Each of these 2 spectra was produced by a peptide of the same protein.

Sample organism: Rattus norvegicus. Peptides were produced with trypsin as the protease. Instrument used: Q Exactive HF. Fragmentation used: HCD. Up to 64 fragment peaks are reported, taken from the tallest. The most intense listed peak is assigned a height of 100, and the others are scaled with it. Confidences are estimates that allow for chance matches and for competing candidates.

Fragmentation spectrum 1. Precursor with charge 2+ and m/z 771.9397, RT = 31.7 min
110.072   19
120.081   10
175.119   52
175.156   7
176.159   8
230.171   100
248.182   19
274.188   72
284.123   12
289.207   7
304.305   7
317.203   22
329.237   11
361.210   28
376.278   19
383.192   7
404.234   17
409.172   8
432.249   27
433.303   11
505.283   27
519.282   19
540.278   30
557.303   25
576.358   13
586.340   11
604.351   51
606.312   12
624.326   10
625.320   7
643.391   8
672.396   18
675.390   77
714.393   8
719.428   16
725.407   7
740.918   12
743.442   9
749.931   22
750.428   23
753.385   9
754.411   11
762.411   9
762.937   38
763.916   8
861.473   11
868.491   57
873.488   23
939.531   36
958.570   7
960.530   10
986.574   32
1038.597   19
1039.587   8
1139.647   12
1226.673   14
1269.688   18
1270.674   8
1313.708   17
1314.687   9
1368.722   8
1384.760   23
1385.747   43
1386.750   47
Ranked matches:
#1 [+229.1629]-SSTVAPTLPGEVR: 0.99
Assigned peaks: 175.119 y1, 230.171 cleaved tag, 274.188 y2, 284.123 int(PGE), 289.207 a1, 317.203 b1, 383.192 int(PGEV), 404.234 b2, 505.283 b3, 540.278 y5-NH3, 557.303 y5, 576.358 a4, 586.340 b4-H2O, 604.351 b4, 675.390 b5, 754.411 y7-NH3, 762.937 prec-H2O²⁺, 868.491 y8, 873.488 b7, 939.531 y9, 986.574 b8, 1038.597 y10, 1139.647 y11, 1226.673 y12, 1269.688 b11

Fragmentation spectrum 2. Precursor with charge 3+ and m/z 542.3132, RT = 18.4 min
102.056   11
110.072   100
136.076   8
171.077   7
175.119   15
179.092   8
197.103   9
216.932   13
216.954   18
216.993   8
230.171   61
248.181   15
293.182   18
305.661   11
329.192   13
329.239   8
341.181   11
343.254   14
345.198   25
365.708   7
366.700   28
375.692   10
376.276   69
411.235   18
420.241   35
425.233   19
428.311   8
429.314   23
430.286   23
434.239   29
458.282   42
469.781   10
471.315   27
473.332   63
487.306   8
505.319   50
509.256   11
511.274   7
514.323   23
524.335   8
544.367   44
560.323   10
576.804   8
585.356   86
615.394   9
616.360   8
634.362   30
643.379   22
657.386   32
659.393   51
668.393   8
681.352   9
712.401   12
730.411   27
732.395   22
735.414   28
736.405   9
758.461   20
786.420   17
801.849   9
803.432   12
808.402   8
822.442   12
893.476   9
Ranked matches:
#1 [+229.1629]-IYHSHVDAPK[+229.1629]: 0.99
Assigned peaks: 110.072 Imm-H, 136.076 Imm-Y, 230.171 cleaved tag, 343.254 b1, 365.708 b4²⁺, 376.276 y1, 425.233 b5-H2O²⁺, 434.239 b5²⁺, 473.332 y2, 544.367 y3, 576.804 b8²⁺, 643.379 b3, 659.393 y4, 712.401 b4-H2O, 730.411 b4, 758.461 y5
Apparently also in the isolation window: [+229.1629]-VGQAM[+15.9949]ASTEEK[+229.1629] (3+), giving 505.319 y2, 514.323 b3, 585.356 b4, 634.362 y3, 732.395 b5, 735.414 y4, 803.432 b6, 822.442 y5, 893.476 y6

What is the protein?
Ceruloplasmin (Cp, P13635).

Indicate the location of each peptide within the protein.
IYHSHVDAPK (177-186), SSTVAPTLPGEVR (837-849).

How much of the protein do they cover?
2%, that is 23 of 1059 residues.